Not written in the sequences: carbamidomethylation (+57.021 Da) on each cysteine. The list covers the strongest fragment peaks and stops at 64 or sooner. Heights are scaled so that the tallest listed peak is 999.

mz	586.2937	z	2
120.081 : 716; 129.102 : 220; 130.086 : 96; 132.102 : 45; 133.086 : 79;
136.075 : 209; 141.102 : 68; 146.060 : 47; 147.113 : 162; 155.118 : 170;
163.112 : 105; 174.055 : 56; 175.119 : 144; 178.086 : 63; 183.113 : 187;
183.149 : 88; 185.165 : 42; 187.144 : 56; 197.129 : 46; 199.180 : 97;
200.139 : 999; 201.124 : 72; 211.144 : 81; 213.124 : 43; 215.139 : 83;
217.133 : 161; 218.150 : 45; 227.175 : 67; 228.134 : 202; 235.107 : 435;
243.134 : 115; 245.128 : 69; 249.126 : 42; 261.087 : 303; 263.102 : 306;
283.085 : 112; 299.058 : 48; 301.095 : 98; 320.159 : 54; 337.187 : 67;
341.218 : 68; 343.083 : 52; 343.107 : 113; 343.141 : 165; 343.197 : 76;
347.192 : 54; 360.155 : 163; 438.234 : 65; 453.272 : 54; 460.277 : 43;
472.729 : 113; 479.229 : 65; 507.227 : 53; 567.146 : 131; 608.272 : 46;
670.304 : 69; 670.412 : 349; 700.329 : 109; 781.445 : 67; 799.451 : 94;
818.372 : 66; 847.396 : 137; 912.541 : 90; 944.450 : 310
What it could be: {"NLPFDFTW(kyn)K": "good, 90%"}
Mods: oxidation to kynurenine on W8 | Calculated monoisotopic mass: 1170.5710 Da | Precursor mass error: +1.6 ppm | Intensity explained: 41% | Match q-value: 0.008 | Protein match: Heterogeneous nuclear ribonucleoprotein M (HNRNPM, P52272) | Protein positions: 659-667 | Neutral mass: 1170.573 Da
Fragment annotation: a(2) = 200.139, Imm-F = 120.081, y(7) = 944.450, y(1)-H2O = 129.102, b(2) = 228.134, internal-PFD = 360.155, y(1) = 147.113, y(6) = 847.396, y(7)^2 = 472.729, y(5) = 700.329, y(1)-NH3 = 130.086, y(2) = 337.187, b(7)-NH3 = 818.372, y(3) = 438.234, y(2)-NH3 = 320.159, internal-PFDFT = 608.272

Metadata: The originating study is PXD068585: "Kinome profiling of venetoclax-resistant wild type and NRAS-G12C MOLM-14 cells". The sample was prepared from Homo sapiens. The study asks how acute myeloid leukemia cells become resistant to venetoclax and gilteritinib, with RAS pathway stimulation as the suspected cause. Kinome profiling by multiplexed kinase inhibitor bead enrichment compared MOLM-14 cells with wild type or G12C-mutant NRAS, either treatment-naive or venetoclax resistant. Experimental condition: strain: MOLM-14; material: cells; genotype: NRAS G12C; extract: multiplexed kinase inhibitor bead enrichment. Digestion was done with trypsin. Instrument: Q Exactive HF (fragmentation by HCD).